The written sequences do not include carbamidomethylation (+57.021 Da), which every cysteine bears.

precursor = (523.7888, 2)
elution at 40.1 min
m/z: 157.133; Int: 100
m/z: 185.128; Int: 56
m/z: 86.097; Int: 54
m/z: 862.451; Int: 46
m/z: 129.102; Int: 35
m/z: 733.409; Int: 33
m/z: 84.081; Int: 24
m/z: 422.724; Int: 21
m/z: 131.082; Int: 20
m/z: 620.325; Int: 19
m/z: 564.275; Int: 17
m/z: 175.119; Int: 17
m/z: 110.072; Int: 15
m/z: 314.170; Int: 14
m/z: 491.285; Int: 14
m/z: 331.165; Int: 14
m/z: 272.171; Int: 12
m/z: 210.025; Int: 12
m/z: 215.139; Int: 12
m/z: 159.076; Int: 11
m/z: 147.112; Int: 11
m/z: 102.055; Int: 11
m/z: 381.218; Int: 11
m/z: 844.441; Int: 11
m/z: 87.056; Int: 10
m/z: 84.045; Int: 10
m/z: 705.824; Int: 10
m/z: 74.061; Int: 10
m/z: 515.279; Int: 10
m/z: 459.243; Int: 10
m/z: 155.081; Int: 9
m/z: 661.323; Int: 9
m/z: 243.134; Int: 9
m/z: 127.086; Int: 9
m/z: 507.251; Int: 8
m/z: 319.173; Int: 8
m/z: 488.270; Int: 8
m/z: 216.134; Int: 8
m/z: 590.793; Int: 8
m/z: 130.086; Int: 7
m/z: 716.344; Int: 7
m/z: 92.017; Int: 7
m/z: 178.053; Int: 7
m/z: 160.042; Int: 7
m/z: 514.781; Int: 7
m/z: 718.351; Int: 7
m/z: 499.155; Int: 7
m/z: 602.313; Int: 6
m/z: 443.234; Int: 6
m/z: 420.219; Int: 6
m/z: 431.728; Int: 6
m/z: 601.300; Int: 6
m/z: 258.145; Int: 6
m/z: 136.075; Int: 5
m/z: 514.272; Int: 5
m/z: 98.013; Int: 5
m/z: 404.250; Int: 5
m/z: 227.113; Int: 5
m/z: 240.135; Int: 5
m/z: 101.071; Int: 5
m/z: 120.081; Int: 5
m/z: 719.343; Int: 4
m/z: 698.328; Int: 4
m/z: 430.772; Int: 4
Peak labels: -
Candidate: no reliable match
Observed mass: 1045.563 Da

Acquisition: The sample was obtained from Nicotiana benthamiana. Sample details: material: leaves; extract: immunoprecipitation. The protease here was trypsin. Spectra were acquired on Q Exactive.